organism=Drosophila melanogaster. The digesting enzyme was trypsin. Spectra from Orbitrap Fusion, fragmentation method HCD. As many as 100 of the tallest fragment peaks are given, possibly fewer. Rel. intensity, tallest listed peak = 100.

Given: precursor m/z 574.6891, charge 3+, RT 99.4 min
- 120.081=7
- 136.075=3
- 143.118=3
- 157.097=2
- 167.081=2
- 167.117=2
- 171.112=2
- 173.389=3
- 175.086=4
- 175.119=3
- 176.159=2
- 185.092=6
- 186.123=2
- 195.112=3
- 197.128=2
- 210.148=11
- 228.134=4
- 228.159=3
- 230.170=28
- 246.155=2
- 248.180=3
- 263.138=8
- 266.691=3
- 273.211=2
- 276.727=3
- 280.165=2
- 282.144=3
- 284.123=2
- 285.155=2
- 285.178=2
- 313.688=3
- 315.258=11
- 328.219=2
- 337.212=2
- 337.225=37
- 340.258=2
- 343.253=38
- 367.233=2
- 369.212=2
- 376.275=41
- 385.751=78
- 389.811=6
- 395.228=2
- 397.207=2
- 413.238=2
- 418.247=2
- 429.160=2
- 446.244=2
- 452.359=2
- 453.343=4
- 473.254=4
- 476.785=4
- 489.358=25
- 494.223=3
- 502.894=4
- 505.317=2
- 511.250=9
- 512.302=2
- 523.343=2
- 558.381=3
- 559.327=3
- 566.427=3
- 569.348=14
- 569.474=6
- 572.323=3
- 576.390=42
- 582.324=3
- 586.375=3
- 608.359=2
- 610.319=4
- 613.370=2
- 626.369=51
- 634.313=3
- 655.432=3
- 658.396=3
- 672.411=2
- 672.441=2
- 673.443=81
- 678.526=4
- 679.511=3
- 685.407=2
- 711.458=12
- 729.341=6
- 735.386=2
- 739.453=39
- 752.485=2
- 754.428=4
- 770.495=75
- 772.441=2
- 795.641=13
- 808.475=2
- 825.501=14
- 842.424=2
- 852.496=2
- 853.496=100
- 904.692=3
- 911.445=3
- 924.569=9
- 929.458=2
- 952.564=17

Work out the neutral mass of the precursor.
Result 1721.045 Da; calc: (m/z − 1.00728) × 3.

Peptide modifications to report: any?
Yes. Reportable: a TMT 6/10/11-plex tag on the N-terminus and a TMT 6/10/11-plex tag on K12.

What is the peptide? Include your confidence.
[TMT6plex]-LPEGLNVPPSLK[TMT6plex] (99%)

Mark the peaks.
853.496 b6 | 673.443 y4 | 385.751 y5++ | 770.495 y5 | 626.369 b4 | 576.390 y3 | 376.275 y1 | 739.453 b5 | 343.253 b1 | 337.225 y4++ | 230.170 whole tag | 489.358 y2 | 952.564 b7 | 825.501 a6 | 569.348 b3 | 711.458 a5 | 315.258 a1 | 924.569 a7 | 511.250 int PEGLN | 185.092 int PS | 228.134 int LN | 610.319 int PEGLNV | 282.144 int PPS | 655.432 y4-H2O | 558.381 y3-H2O | 143.118 int GL-CO | 195.112 int PP | 395.228 int PPSL | 284.123 int PEG | 157.097 int PS-CO | 752.485 y5-H2O | 285.155 int GLN | 167.081 int PS-H2O | 608.359 b4-H2O | 397.207 int PEGL | 167.117 int PP-CO | 197.128 int VP | 328.219 y4-H2O++ | 171.112 int GL

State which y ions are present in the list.
y1, y2, y3, y4 and y5.

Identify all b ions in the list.
b1, b3, b4, b5, b6 and b7.

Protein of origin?
Protein Skeletor, isoforms B/C (Skel, Q9VGY6), residues 257 to 268.